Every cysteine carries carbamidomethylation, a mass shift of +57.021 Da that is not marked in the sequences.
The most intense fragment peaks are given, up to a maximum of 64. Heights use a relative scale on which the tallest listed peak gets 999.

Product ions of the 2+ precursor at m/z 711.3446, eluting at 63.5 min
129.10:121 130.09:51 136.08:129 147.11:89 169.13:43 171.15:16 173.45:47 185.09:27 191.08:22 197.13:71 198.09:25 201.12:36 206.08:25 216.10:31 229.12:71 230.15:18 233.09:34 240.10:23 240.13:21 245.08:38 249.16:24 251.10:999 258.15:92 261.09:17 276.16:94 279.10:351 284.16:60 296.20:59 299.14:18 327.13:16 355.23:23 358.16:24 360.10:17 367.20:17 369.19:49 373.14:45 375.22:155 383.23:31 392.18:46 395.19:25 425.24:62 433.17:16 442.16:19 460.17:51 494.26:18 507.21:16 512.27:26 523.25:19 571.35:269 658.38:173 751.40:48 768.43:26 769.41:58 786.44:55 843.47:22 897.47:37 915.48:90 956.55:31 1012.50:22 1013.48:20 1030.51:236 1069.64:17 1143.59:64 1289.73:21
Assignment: DYLDEQSPVVEK
Probability: 99%
Mods: none | Theoretical neutral mass: 1420.6722 Da | Precursor mass error: +1.7 ppm | Bonds covered: 9 of 11 | Protein match: ParB/Sulfiredoxin domain-containing protein (HMPREF0397_1791, D5RF06) | Position in protein: 294-305 | Taxon: Fusobacterium nucleatum | Neutral mass: 1420.675 Da | Order not fixed by the main ion series: D1-Y2, P8-V9
Fragment assignments:
129.10 121 y1-H2O
130.09 51 y1-NH3
136.08 129 Y immonium
147.11 89 y1
169.13 43 internal-PV-CO
171.15 16 ?
173.45 47 ?
185.09 27 internal-SP
191.08 22 ?
197.13 71 internal-PV
198.09 25 ?
201.12 36 internal-LD-CO
206.08 25 ?
216.10 31 ?
229.12 71 internal-LD
230.15 18 ?
233.09 34 ?
240.10 23 ?
240.13 21 ?
245.08 38 internal-DE
249.16 24 ?
251.10 999 a2
258.15 92 y2-H2O
261.09 17 b2-H2O
276.16 94 y2
279.10 351 b2
284.16 60 internal-SPV
296.20 59 internal-PVV
299.14 18 ?
327.13 16 ?
355.23 23 ?
358.16 24 internal-LDE
360.10 17 ?
367.20 17 ?
369.19 49 ?
373.14 45 internal-DEQ
375.22 155 y3
383.23 31 internal-SPVV
392.18 46 b3
395.19 25 ?
425.24 62 internal-PVVE
433.17 16 ?
442.16 19 ?
460.17 51 internal-DEQS
494.26 18 ?
507.21 16 b4
512.27 26 ?
523.25 19 ?
571.35 269 y5
658.38 173 y6
751.40 48 ?
768.43 26 y7-H2O
769.41 58 y7-NH3
786.44 55 y7
843.47 22 ?
897.47 37 y8-H2O
915.48 90 y8
956.55 31 ?
1012.50 22 y9-H2O
1013.48 20 y9-NH3
1030.51 236 y9
1069.64 17 ?
1143.59 64 y10
1289.73 21 ?
Further peaks fit a co-eluting peptide: GGTTSTKPDGYLLDRPSQLK (3+, m/z 712.04): b3 216.10, y7 843.47, y8 956.55, y9 1069.64, y11 1289.73

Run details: Source species: Fusobacterium nucleatum subsp. nucleatum ATCC 23726. The digestion used trypsin. The peptide ions were fragmented by HCD; the mass spectrometer was Orbitrap Fusion.